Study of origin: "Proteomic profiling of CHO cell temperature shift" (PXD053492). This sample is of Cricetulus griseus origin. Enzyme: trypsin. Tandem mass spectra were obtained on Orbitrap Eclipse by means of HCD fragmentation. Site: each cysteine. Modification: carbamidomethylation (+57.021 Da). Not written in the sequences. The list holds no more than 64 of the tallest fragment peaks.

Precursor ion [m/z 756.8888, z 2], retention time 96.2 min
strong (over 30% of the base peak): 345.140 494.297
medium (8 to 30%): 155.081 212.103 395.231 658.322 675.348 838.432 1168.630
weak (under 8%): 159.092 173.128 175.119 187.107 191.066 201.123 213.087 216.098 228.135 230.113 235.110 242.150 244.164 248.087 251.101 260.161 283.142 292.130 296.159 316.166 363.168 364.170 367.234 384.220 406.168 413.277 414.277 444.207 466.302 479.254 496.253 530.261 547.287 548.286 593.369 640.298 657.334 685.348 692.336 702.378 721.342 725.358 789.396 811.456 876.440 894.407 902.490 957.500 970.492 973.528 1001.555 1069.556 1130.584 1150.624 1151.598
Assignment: VGINYQPPTVVPGGD, very high, 99%
Mods: none | Formula: C68H105N17O22 | Monoisotopic mass: 1511.7620 Da | Error: +0.7 ppm | Residues whose order the peaks leave open: V1-N4, P7-T9, G14-D15
Peak annotations: 191.066 is y2 +GD, 248.087 is y3 +G, 345.140 is y4 +P, 444.207 is y5 +V, 838.432 is y9, 384.220 is b4, 547.287 is b5 +Y, 675.348 is b6 +Q, 970.492 is b9 +PPT, 1069.556 is b10 +V, 1168.630 is b11 +V, 530.261 is b5-NH3, 657.334 is b6-H2O, 658.322 is b6-NH3, 1150.624 is b11-H2O, 1151.598 is b11-NH3, 155.081 is int. PG, 173.128 is int. TV-CO, 201.123 is int. TV, 212.103 is int. PGG, 228.135 is int. IN, 292.130 is int. YQ, 296.159 is int. PPT, 395.231 is int. PPTV, 406.168 is int. NYQ, 494.297 is int. PPTVV